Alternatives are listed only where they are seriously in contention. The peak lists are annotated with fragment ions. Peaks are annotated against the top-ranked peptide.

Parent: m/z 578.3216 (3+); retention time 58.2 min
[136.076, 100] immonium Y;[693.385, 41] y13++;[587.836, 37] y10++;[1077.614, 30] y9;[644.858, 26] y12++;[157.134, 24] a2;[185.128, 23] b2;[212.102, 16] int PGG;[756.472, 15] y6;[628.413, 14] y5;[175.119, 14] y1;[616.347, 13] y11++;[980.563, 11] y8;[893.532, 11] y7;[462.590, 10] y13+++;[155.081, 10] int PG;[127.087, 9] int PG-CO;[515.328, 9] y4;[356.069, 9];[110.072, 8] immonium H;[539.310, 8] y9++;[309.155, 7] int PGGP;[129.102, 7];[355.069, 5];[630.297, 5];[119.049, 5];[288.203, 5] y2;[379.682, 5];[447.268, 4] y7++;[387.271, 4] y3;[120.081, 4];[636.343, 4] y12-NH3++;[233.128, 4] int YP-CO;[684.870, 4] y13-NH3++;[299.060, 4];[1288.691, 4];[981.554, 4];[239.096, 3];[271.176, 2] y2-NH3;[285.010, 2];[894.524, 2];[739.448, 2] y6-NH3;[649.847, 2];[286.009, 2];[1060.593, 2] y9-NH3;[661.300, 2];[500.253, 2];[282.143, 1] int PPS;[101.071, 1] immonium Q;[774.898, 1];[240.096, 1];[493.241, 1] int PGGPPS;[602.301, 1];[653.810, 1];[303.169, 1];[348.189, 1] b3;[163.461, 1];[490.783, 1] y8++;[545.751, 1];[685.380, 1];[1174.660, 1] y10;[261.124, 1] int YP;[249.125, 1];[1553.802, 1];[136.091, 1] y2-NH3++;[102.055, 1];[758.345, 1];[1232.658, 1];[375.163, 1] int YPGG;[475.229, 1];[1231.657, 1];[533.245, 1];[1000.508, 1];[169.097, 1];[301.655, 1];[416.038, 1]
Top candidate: ALYPGGPPSHQLQVLR [0.99]
PTMs: none
Intensity explained: 84%
Cleavages seen: 14 of 15
Precursor neutral mass: 1731.943 Da
Residues the ladder does not order: A1-L2

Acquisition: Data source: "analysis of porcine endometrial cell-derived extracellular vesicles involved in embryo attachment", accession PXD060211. Organism: Sus scrofa domesticus. EVs isolated from serum-free conditioned medium of primary endometrial cells; proteins separated by 12.5% SDS-PAGE, in-gel trypsin digestion; nano-RP C18 LC (100 min gradient) on Q Exactive Plus, DDA; emPAI quantification. Experimental condition: strain: primary endometrial cells; material: extracellular vesicles from cell culture medium; medium: DMEM without fetal bovine serum. The enzyme used for digestion was trypsin.